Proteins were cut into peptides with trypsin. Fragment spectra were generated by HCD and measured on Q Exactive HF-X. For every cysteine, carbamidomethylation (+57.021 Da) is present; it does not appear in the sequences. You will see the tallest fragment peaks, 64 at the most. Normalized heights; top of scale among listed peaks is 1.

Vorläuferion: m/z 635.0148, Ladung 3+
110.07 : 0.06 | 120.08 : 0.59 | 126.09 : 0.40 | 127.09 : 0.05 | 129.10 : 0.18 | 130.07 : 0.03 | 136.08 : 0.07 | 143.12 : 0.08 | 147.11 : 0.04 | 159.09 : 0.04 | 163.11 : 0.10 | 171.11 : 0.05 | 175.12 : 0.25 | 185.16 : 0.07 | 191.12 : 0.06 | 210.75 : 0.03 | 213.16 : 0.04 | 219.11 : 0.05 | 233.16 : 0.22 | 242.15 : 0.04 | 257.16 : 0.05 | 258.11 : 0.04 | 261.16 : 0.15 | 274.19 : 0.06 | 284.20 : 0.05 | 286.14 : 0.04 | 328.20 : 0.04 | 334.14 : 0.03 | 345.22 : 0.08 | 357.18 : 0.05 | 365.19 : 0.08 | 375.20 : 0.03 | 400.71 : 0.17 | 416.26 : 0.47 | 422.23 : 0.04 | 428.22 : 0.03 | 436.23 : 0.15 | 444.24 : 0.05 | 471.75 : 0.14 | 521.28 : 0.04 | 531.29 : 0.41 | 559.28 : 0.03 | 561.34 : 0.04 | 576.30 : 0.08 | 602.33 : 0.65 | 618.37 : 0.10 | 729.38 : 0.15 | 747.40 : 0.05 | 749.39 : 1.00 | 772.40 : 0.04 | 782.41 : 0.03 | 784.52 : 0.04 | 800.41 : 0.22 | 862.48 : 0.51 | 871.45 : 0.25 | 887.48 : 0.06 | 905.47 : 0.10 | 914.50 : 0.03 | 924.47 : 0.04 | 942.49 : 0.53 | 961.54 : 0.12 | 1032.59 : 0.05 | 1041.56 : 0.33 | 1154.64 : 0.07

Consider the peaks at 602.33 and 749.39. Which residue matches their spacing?
Difference 147.06, in line with phenylalanine (F) (residue mass 147.07).

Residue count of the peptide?
A total of 18 residues.

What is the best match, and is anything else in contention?
KDTVDK(+42.01)AAAVLFADAAVR
P(correct): 99%

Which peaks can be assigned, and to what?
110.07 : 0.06 ? | 120.08 : 0.59 imm. F | 126.09 : 0.40 imm. K(ac)-NH3 | 127.09 : 0.05 ? | 129.10 : 0.18 ? | 130.07 : 0.03 ? | 136.08 : 0.07 ? | 143.12 : 0.08 imm. K(ac) | 147.11 : 0.04 ? | 159.09 : 0.04 ? | 163.11 : 0.10 ? | 171.11 : 0.05 int(AV) | 175.12 : 0.25 y1 | 185.16 : 0.07 int(VL-CO) | 191.12 : 0.06 int(FA-CO) | 210.75 : 0.03 ? | 213.16 : 0.04 int(VL) | 219.11 : 0.05 int(FA) | 233.16 : 0.22 int(LF-CO) | 242.15 : 0.04 int(K(+42.01)A) | 257.16 : 0.05 y2-NH3 | 258.11 : 0.04 int(ADA) | 261.16 : 0.15 int(LF) | 274.19 : 0.06 y2 | 284.20 : 0.05 int(AVL) | 286.14 : 0.04 int(DK(+42.01)) | 328.20 : 0.04 y3-NH3 | 334.14 : 0.03 int(FAD) | 345.22 : 0.08 y3 | 357.18 : 0.05 int(DK(+42.01)A) | 365.19 : 0.08 b6^2 | 375.20 : 0.03 y7^2 | 400.71 : 0.17 b7^2 | 416.26 : 0.47 y4 | 422.23 : 0.04 ? | 428.22 : 0.03 int(DK(+42.01)AA) | 436.23 : 0.15 b8^2 | 444.24 : 0.05 b4 | 471.75 : 0.14 b9^2 | 521.28 : 0.04 b10^2 | 531.29 : 0.41 y5 | 559.28 : 0.03 b5 | 561.34 : 0.04 ? | 576.30 : 0.08 ? | 602.33 : 0.65 y6 | 618.37 : 0.10 ? | 729.38 : 0.15 b6 | 747.40 : 0.05 ? | 749.39 : 1.00 y7 | 772.40 : 0.04 ? | 782.41 : 0.03 b7-H2O | 784.52 : 0.04 ? | 800.41 : 0.22 b7 | 862.48 : 0.51 y8 | 871.45 : 0.25 b8 | 887.48 : 0.06 ? | 905.47 : 0.10 ? | 914.50 : 0.03 a9 | 924.47 : 0.04 b9-H2O | 942.49 : 0.53 b9 | 961.54 : 0.12 y9 | 1032.59 : 0.05 y10 | 1041.56 : 0.33 b10 | 1154.64 : 0.07 b11

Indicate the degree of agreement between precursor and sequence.
Compared with the calculated m/z (635.0143), the error amounts to +0.8 ppm.

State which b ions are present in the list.
b4, b5, b6, b7, b8, b9, b10 and b11.